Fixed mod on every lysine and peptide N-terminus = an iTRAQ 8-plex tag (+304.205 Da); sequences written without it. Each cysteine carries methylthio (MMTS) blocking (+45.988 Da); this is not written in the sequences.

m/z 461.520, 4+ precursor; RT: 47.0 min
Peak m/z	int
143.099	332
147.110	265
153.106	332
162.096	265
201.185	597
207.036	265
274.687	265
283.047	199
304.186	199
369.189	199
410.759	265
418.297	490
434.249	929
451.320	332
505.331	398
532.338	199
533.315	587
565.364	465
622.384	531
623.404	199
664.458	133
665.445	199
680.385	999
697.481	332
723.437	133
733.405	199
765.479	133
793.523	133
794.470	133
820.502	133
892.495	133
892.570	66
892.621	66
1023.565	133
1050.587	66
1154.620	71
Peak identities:
451.320 → y1 +K
565.364 → y3 +GG
622.384 → y4 +G
723.437 → y5 +T
1050.587 → y8 +VMP
434.249 → b1 +E
533.315 → b2 +V
680.385 → b3 +F
1023.565 → b6 +LVM
505.331 → a2
Peptide: EVFLVMPTGGGK (0.99)
Mods: only the fixed ones | Formula: C70[13C]14H139N19[15N]2O22S | Theoretical neutral mass: 1842.0535 Da | Bonds covered: 9 of 11 | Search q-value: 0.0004 | Protein match: ATP-dependent DNA helicase Q1 (RECQL, P46063) | Residues: 108-119 | Stretches of unproven order: V5-M6

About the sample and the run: The analysed material came from Homo sapiens. Experimental condition: strain: Calu-3; material: cells. Proteins were proteolysed with trypsin. Note that the instrument was TripleTOF 5600.